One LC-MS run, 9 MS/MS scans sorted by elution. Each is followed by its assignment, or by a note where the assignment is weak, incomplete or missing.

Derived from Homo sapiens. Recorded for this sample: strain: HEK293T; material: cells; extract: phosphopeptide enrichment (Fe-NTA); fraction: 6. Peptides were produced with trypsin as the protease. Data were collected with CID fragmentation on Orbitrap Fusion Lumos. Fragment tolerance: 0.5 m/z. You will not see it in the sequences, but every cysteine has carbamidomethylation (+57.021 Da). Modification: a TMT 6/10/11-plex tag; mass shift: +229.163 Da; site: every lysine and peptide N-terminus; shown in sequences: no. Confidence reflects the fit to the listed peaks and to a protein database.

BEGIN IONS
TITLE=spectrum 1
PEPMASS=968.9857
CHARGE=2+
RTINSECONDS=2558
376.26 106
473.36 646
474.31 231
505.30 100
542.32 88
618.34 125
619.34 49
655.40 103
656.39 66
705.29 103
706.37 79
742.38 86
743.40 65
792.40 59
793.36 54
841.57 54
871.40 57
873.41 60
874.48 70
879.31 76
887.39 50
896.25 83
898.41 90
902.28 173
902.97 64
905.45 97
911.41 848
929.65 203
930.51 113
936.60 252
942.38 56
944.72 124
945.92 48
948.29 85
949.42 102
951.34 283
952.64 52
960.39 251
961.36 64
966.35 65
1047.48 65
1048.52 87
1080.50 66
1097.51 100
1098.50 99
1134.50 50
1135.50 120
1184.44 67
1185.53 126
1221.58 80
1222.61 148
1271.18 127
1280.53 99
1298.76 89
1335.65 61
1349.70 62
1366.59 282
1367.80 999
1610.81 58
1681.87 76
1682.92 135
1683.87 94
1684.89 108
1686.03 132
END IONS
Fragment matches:
m/z 473.36: y2
m/z 505.30: b3
m/z 618.34: b4
m/z 705.29: b5
m/z 792.40: b6
m/z 879.31: b7
m/z 966.35: b8
m/z 1097.51: b9
m/z 1184.44: b10
m/z 542.32: y3-H3PO4
m/z 655.40: y4-H3PO4
m/z 742.38: y5-H3PO4
m/z 873.41: y6-H3PO4
m/z 1047.48: y8-H3PO4
m/z 1134.50: y9-H3PO4
m/z 1221.58: y10-H3PO4
m/z 1080.50: b9-NH3
m/z 1366.59: b12-H3PO4
m/z 376.26: y1 or a2
m/z 474.31: y2 13C
m/z 619.34: b4 13C
ID: SSTLSSSSMSLS(ph)PK [confident]

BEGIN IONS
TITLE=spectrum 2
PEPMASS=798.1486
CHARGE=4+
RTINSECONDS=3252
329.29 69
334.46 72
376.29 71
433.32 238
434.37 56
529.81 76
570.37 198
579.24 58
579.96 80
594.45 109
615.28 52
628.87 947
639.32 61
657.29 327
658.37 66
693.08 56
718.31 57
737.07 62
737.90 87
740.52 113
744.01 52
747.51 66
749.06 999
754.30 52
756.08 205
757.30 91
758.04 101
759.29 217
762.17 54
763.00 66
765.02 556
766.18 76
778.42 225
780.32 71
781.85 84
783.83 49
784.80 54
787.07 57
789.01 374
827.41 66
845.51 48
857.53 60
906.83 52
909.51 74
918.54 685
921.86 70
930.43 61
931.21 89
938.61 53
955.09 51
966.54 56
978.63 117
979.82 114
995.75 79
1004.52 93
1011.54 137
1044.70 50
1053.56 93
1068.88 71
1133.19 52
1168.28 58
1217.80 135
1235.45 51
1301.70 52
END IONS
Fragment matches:
m/z 376.29: y1
m/z 433.32: y2
m/z 570.37: y3
m/z 657.29: y4
m/z 827.41: y6
m/z 754.30: y11++
m/z 918.54: y15++
m/z 529.81: b6++
m/z 594.45: b7++
m/z 1053.56: b15++
m/z 1217.80: b18++
m/z 639.32: y4-H2O
m/z 628.87: b8-H3PO4++
m/z 857.53: b13-H3PO4++
m/z 931.21: b14-H3PO4++
m/z 1004.52: b15-H3PO4++
m/z 1133.19: b17-H3PO4++
m/z 434.37: y2 13C
m/z 658.37: y4 13C
ID: VNSNGKES(ph)PGSSEFFQEAVSHGK [probable]

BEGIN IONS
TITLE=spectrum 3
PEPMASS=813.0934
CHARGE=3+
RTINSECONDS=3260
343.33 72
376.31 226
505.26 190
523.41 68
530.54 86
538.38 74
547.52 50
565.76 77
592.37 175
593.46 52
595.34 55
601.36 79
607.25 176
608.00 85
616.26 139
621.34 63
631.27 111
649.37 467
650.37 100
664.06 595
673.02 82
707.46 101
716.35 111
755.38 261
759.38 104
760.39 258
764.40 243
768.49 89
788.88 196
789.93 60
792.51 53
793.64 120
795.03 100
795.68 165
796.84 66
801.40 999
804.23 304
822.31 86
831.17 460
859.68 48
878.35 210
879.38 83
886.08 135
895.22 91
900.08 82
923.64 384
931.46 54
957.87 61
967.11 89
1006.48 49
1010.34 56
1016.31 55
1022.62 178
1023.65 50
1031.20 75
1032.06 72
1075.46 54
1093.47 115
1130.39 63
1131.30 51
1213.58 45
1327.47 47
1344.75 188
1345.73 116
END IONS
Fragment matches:
m/z 376.31: y1
m/z 505.26: y2
m/z 592.37: y3
m/z 649.37: y4
m/z 878.35: y6
m/z 1006.48: y7
m/z 1093.47: y8
m/z 547.52: y8++
m/z 343.33: b1
m/z 621.34: b3
m/z 931.46: b6
m/z 616.26: b9++
m/z 1344.75: b10
m/z 673.02: b10++
m/z 716.35: b11++
m/z 831.17: b13++
m/z 895.22: b14++
m/z 923.64: b15++
m/z 967.11: b16++
m/z 631.27: y4-H2O
m/z 759.38: y5-H2O
m/z 760.39: y5-NH3
m/z 1075.46: y8-H2O
m/z 900.08: y15-H2O++
m/z 523.41: b3-H3PO4
m/z 1213.58: b9-H2O
m/z 664.06: b10-H2O++
m/z 707.46: b11-H2O++
m/z 886.08: b14-H2O++
m/z 1022.62: b17-H2O++
m/z 593.46: y3 13C
m/z 650.37: y4 13C
m/z 879.38: y6 13C
m/z 1345.73: b10 13C
ID: LPT(ph)PVNQATLSQTQGSEK [confident]

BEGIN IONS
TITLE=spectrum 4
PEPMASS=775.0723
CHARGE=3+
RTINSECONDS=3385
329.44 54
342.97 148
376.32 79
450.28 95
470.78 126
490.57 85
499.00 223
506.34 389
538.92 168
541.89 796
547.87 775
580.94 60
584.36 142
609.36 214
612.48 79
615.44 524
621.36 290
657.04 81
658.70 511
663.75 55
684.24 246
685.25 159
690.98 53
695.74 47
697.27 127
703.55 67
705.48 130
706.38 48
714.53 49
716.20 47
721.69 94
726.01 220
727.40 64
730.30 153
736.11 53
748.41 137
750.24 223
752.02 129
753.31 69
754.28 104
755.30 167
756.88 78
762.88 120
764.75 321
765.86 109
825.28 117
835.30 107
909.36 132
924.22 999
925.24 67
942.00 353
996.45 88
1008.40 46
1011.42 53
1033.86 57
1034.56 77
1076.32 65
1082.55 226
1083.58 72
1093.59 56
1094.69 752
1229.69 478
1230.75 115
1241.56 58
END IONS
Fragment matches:
m/z 376.32: y1
m/z 658.70: y4
m/z 825.28: y5
m/z 1094.69: y8
m/z 547.87: y8++
m/z 1241.56: y9
m/z 621.36: y9++
m/z 657.04: y10++
m/z 584.36: b4
m/z 1011.42: b9
m/z 506.34: b9++
m/z 1082.55: b10
m/z 541.89: b10++
m/z 1229.69: b11
m/z 615.44: b11++
m/z 714.53: b13++
m/z 750.24: b14++
m/z 450.28: y7-H3PO4++
m/z 996.45: y8-H3PO4
m/z 612.48: y9-H2O++
m/z 705.48: b13-H2O++
m/z 1083.58: b10 13C
m/z 1230.75: b11 13C
ID: ASPVTSPAAAFPTAS(ph)PANK [confident]

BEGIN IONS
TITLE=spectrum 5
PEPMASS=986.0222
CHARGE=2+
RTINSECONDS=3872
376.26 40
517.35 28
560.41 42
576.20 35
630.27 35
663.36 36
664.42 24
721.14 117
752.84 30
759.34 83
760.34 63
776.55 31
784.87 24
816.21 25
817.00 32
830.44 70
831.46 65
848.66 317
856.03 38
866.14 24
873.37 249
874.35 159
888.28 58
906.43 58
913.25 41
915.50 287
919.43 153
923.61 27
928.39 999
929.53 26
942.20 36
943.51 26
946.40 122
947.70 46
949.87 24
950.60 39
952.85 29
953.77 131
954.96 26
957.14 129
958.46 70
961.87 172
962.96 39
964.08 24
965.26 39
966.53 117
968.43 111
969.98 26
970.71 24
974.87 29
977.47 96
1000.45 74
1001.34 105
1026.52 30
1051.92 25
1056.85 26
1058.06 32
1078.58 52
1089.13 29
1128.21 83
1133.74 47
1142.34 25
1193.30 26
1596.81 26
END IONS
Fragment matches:
m/z 376.26: y1
m/z 576.20: y3
m/z 663.36: y4
m/z 776.55: y5
m/z 873.37: y6
m/z 517.35: b3
m/z 630.27: b4
m/z 759.34: b5
m/z 830.44: b6
m/z 1000.45: b8-H3PO4
m/z 874.35: y6 13C
ID: SLSLEATS(ph)PLSAEK [likely] / SLSLEAT(ph)SPLSAEK [unlikely]
The fragments leave the site open.

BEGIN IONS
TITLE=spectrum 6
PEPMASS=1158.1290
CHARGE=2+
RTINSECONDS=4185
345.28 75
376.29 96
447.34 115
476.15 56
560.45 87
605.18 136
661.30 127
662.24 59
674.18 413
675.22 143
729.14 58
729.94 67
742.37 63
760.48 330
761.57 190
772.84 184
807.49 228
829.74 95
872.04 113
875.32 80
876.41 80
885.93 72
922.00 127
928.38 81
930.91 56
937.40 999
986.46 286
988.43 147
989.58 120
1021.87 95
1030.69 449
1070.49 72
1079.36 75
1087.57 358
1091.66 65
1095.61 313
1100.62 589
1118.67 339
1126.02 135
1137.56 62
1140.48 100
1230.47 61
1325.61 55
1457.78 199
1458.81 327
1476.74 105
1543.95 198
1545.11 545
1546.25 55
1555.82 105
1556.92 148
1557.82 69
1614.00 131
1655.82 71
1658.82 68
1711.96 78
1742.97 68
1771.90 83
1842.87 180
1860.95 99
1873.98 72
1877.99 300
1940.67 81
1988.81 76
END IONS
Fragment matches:
m/z 376.29: y1
m/z 447.34: y2
m/z 560.45: y3
m/z 661.30: y4
m/z 760.48: y5
m/z 875.32: y6
m/z 988.43: y7
m/z 1543.95: y10
m/z 772.84: y10++
m/z 986.46: y13++
m/z 345.28: b1
m/z 476.15: b2
m/z 605.18: b3
m/z 1555.82: b9
m/z 742.37: y5-H2O
m/z 937.40: y13-H3PO4++
m/z 674.18: b4-H3PO4
m/z 1457.78: b9-H3PO4
m/z 1556.92: b10-H3PO4
m/z 829.74: b11-H3PO4++
m/z 885.93: b12-H3PO4++
m/z 922.00: b13-H3PO4++
m/z 662.24: y4 13C
m/z 675.22: b4-H3PO4 13C
m/z 761.57: y5 13C
m/z 1557.82: b10-H3PO4 13C
ID: DMES(ph)PTKLDVTLAK [confident]

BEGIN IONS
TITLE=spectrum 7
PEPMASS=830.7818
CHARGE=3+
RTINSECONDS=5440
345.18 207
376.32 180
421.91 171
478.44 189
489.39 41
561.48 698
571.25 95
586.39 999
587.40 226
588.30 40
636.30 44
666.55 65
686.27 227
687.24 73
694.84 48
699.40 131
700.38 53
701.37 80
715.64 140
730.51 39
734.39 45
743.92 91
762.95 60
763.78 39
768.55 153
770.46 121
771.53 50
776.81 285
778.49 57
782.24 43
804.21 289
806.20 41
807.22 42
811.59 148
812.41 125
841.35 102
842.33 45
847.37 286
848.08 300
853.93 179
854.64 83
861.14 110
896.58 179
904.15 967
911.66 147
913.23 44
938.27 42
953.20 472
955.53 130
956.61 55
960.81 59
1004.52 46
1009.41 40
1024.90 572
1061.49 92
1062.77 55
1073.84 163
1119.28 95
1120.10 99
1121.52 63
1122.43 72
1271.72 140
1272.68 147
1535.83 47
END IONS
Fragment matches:
m/z 376.32: y1
m/z 489.39: y2
m/z 586.39: y3
m/z 699.40: y4
m/z 770.46: y5
m/z 1004.52: y7
m/z 1061.49: y8
m/z 1271.72: y10
m/z 636.30: y10++
m/z 1535.83: y12
m/z 768.55: y12++
m/z 1024.90: y16++
m/z 1073.84: y17++
m/z 345.18: b1
m/z 571.25: b3
m/z 686.27: b4
m/z 421.91: b5++
m/z 955.53: b6
m/z 478.44: b6++
m/z 715.64: b10++
m/z 743.92: b11++
m/z 861.14: b13++
m/z 896.58: b14++
m/z 953.20: b15++
m/z 853.93: y14-H3PO4++
m/z 911.66: y15-H3PO4++
m/z 1121.52: b8-H3PO4
m/z 561.48: b8-H3PO4++
m/z 666.55: b10-H3PO4++
m/z 694.84: b11-H3PO4++
m/z 776.81: b12-H3PO4++
m/z 847.37: b14-H3PO4++
m/z 904.15: b15-H3PO4++
m/z 587.40: y3 13C
m/z 687.24: b4 13C
m/z 700.38: y4 13C
m/z 771.53: y5 13C
m/z 956.61: b6 13C
ID: DPEDRIPS(ph)PLGYAAIPIK [confident]

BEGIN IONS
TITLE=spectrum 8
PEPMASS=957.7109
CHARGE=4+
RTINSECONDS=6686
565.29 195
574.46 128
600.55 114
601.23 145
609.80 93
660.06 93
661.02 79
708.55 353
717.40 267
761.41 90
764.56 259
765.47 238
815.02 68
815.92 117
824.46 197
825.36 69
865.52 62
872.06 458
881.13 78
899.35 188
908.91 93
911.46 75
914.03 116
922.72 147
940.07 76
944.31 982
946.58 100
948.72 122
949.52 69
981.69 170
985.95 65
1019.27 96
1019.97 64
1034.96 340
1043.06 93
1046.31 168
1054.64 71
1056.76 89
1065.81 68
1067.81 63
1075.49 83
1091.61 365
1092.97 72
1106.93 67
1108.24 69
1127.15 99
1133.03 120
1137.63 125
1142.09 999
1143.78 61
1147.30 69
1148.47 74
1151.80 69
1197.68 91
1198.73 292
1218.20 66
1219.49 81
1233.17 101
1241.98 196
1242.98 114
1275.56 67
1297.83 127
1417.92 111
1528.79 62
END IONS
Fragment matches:
m/z 1056.76: y9
m/z 1143.78: y10
m/z 944.31: y16++
m/z 1034.96: y17++
m/z 1241.98: y21++
m/z 899.35: b5
m/z 1046.31: b6
m/z 574.46: b7++
ID: YFDDEFTAQSITIT(ph)PPDRYDSLGLLELDQR [probable]

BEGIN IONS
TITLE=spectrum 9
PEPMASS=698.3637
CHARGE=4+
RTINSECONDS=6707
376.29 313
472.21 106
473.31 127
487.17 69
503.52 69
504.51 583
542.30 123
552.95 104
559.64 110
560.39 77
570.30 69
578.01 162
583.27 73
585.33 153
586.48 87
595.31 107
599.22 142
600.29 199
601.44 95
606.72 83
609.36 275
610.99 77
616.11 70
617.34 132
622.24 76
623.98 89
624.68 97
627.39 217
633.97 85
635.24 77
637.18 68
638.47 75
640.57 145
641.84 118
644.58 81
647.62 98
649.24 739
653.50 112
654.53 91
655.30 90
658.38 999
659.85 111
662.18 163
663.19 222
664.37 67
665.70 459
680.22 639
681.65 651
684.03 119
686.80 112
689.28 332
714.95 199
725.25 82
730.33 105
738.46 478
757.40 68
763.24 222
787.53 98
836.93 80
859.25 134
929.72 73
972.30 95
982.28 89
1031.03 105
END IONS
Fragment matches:
m/z 376.29: y1
m/z 504.51: y2
m/z 617.34: y3
m/z 730.33: y4
m/z 787.53: y5
m/z 681.65: y10++
m/z 738.46: y11++
m/z 725.25: b4
m/z 658.38: b9++
m/z 714.95: b10++
m/z 1031.03: b16++
m/z 627.39: b4-H3PO4
m/z 982.28: b16-H3PO4++
ID: SLS(ph)QSFENLLDEPAYGLIQK [possible] / SLSQS(ph)FENLLDEPAYGLIQK [unlikely] / S(ph)LSQSFENLLDEPAYGLIQK [unlikely]
The fragments leave the site open.